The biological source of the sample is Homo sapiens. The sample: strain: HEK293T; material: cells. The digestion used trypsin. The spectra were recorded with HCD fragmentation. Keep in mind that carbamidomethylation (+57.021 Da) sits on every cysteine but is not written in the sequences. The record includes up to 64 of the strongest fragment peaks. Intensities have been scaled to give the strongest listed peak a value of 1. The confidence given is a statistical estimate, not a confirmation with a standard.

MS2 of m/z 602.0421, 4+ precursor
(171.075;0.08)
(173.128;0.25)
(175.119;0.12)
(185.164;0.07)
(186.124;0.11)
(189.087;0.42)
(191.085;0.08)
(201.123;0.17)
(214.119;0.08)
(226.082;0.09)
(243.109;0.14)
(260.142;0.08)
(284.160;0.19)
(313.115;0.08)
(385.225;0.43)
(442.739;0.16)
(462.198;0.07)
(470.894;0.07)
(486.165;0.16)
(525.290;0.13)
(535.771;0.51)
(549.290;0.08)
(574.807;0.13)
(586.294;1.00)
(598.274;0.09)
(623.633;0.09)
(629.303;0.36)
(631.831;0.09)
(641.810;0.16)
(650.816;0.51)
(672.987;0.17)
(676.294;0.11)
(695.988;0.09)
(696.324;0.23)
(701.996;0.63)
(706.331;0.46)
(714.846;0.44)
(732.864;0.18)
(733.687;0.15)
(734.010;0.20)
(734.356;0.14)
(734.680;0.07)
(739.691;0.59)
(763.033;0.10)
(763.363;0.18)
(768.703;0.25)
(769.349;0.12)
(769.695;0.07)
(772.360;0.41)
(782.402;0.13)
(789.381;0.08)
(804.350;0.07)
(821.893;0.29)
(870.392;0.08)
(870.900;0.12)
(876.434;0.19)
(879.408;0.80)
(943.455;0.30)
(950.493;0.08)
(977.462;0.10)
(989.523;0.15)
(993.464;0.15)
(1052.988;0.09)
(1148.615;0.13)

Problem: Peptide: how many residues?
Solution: Peptide length = 21 residues.

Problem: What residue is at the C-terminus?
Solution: Arginine (R).

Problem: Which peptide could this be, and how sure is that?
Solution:
1. TSLSMKDVDQETGEDLNPNRR (prob. 0.99)

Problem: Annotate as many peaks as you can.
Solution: b2-H2O at 171.08 | internal-SL-CO at 173.13 | y1 at 175.12 | b2 at 189.09 | internal-SL at 201.12 | internal-MK at 260.14 | b3-H2O at 284.16 | y6++ at 385.23 | y7++ at 442.74 | y4-NH3 at 525.29 | y9++ at 535.77 | y10++ at 586.29 | y16+++ at 629.30 | y11-H2O++ at 641.81 | y11++ at 650.82 | y17+++ at 672.99 | y18+++ at 702.00 | y12-NH3++ at 706.33 | y12++ at 714.85 | y19+++ at 739.69 | b7 at 763.36 | y20+++ at 768.70 | y13++ at 772.36 | y14++ at 821.89 | y15-NH3++ at 870.90 | y15++ at 879.41 | y16++ at 943.46 | b9 at 977.46

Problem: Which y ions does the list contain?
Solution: y1, y6, y7, y9, y10, y11, y12, y13, y14, y15, y16, y17, y18, y19 and y20.